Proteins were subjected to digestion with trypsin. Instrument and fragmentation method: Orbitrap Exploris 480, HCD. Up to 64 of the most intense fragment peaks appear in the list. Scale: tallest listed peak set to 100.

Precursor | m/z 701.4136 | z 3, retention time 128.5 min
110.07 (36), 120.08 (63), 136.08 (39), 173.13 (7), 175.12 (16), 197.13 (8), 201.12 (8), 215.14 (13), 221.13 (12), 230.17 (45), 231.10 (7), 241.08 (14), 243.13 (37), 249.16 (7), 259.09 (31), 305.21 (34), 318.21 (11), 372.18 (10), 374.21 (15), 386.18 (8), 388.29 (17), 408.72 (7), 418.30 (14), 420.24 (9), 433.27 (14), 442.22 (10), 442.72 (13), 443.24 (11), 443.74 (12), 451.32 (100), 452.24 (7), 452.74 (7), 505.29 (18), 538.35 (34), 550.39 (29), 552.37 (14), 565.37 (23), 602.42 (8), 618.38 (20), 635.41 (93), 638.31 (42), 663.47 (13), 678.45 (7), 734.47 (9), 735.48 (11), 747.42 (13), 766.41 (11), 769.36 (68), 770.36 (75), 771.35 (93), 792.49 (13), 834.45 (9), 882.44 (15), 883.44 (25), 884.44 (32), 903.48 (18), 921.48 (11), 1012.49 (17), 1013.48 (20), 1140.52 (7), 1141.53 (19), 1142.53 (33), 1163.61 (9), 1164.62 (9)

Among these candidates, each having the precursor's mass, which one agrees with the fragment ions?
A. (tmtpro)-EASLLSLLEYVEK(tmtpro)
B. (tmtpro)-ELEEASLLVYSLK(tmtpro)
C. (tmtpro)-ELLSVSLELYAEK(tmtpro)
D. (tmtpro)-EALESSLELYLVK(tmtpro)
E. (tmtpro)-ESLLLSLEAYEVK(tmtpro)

Answer: D

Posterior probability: 0.99
Explained peaks:
imm. Y 136.08
cleaved tag 305.21
y1 451.32
b2 505.29
y2 550.39
b3 618.38
y3 663.47
b4 747.42
b5 834.45
b6-18 903.48
b6 921.48
b8 1163.61
b8 isotope 1164.62
Probably mixed in: (tmtpro)-DSMMIEELLVPSK(tmtpro) [z=3] - y2 538.35, y3 635.41, b3 638.31, y4 734.47, b4 769.36, b5 882.44, b7 1140.52